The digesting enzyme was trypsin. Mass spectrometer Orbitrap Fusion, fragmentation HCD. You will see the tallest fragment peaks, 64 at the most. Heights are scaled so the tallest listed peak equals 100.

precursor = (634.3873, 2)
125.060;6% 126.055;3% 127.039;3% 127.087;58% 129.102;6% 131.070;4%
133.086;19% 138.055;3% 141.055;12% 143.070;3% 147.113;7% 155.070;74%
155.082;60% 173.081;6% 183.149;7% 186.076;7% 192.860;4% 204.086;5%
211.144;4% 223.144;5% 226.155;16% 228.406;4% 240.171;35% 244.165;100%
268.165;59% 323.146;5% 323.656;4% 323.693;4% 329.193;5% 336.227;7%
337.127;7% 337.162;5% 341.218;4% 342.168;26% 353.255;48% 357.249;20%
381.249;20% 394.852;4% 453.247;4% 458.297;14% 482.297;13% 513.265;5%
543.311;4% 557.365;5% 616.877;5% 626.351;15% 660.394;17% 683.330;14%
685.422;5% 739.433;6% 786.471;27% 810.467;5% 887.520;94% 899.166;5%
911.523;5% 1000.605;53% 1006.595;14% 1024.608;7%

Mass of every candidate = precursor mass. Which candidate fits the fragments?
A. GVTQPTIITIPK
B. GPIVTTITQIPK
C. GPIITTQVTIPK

GPIITTQVTIPK, labeled C.

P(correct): 99%
Annotated peaks: 127.09 [a2], 129.10 [y1-H2O], 147.11 [y1], 155.08 [b2], 183.15 [int(PI-CO)], 211.14 [int(PI)], 226.16 [y2-H2O], 240.17 [a3], 244.17 [y2], 268.17 [b3], 353.26 [a4], 357.25 [y3], 381.25 [b4], 458.30 [y4], 482.30 [b5], 557.37 [y5], 685.42 [y6], 786.47 [y7], 810.47 [b8], 887.52 [y8], 911.52 [b9], 1000.61 [y9], 1006.60 [b10-H2O], 1024.61 [b10]